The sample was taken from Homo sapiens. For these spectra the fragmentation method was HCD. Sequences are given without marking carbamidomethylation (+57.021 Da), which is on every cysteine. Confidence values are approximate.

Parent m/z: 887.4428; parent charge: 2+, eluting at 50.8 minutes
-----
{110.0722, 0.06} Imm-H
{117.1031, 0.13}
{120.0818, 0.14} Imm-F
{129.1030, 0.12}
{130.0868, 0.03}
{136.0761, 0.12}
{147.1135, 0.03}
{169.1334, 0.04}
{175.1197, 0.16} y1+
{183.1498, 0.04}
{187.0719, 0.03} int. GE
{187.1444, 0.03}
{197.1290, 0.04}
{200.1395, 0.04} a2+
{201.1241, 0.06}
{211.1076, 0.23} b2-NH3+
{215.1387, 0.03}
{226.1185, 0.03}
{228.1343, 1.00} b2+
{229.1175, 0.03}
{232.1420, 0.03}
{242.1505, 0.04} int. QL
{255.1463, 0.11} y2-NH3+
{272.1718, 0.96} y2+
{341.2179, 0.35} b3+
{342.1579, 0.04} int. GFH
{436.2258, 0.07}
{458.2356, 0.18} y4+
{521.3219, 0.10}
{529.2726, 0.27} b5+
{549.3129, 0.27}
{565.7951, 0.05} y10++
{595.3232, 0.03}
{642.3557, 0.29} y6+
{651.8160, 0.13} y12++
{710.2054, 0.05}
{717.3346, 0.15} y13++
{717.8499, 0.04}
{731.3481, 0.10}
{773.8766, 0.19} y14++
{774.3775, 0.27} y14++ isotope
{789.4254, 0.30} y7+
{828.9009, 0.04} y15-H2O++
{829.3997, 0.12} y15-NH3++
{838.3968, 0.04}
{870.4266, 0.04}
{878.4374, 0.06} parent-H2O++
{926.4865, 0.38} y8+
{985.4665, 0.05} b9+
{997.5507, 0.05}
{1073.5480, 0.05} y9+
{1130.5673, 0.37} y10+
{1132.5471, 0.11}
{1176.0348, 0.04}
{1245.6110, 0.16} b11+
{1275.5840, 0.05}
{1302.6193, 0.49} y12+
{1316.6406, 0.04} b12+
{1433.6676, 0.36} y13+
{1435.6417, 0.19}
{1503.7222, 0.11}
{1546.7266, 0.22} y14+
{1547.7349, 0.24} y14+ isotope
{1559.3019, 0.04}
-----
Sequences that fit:
- VQLMGN[+0.9840]GFHFLAGEPR | 0.99
Monoisotopic mass: 1772.8668 Da
Share of listed intensity explained: 78%
Cleavages seen: 13 of 15